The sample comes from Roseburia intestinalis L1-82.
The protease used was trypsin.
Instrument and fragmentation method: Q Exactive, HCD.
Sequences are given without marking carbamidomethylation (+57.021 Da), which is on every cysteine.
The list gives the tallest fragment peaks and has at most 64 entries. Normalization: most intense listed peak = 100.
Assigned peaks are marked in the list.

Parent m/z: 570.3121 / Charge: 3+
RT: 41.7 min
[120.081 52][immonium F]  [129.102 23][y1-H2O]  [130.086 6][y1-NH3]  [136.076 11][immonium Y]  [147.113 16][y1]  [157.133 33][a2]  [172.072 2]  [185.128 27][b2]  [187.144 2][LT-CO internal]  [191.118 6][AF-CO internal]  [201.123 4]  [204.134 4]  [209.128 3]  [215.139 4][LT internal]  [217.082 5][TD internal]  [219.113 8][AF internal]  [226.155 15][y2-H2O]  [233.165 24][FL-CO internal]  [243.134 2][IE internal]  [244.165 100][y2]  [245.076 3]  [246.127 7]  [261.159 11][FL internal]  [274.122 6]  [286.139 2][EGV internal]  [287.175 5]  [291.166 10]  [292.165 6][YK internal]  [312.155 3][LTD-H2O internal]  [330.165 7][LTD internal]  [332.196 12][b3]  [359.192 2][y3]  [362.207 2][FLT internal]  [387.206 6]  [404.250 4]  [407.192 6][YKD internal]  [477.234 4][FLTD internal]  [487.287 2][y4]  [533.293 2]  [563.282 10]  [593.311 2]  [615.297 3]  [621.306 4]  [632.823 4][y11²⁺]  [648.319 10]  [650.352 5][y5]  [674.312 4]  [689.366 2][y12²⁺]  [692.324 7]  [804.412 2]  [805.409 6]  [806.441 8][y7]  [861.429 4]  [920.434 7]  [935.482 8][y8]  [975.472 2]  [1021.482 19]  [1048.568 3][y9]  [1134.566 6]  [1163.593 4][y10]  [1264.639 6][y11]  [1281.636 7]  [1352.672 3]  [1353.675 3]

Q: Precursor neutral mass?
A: It comes to 1707.914 Da, via (m/z − 1.00728) × 3.

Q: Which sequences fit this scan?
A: LAFLTDIEGVYKDPK [0.99]
Further peaks fit a co-eluting peptide: CLLYAINGGVDEISGK (3+, m/z 570.29): y2 204.134, b2 274.122, y3 291.166, b3 387.206, y4 404.250, y5 533.293, b5 621.306, y6 648.319, y8 804.412, y9 861.429, y10 975.472